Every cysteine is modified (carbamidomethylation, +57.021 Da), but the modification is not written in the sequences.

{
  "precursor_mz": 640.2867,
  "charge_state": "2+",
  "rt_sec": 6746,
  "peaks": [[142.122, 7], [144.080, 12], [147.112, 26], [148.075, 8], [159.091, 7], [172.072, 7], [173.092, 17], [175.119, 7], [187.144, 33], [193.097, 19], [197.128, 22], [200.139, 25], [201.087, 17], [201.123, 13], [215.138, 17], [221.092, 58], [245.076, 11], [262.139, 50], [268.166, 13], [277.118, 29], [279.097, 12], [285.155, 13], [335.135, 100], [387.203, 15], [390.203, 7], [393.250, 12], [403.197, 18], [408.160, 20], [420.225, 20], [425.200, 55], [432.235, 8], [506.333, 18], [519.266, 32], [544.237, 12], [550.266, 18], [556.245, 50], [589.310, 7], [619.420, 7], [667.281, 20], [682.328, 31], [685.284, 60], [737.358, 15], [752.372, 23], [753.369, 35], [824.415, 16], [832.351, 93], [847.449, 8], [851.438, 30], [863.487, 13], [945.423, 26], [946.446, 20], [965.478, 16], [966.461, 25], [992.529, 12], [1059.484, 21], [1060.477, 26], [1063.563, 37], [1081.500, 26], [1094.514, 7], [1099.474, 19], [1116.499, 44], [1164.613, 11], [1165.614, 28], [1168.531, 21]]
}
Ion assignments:
y1+	147.112
y2+	262.139
y3+	425.200
y4+	556.245
y5+	685.284
y6+	832.351
y8+	1059.484
y9+	1116.499
b2+	221.092
b3+	335.135
y5-H2O+	667.281
y9-NH3+	1099.474
a2+	193.097
int(GN)	172.072
int(FE)	277.118
int(YD)	279.097
int(GNL)	285.155
int(LFE)	390.203
int(FEM)	408.160
Proposed peptide: YGNLFEMYDK
Confidence: 99%
Next best: nothing close
Formula: C59H82N12O18S | Precursor error: -0.2 ppm | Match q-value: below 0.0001 | Organism: Bdellovibrio bacteriovorus | Order not fixed by the main ion series: none
Further peaks fit a co-eluting peptide: ITAEEDILFVK (2+, m/z 639.35): b2+ 215.138, y3+ 393.250, y4+ 506.333, y5+ 619.420, y7+ 863.487, y8+ 992.529, y9+ 1063.563, y10+ 1164.613

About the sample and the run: Sample details: organism: Bdellovibrio bacteriovorus; material: cells; extract: whole cell extract; method: Q Exactive, HCD, 120 min gradient. Digestion was done with trypsin. Peptide fragmentation: HCD.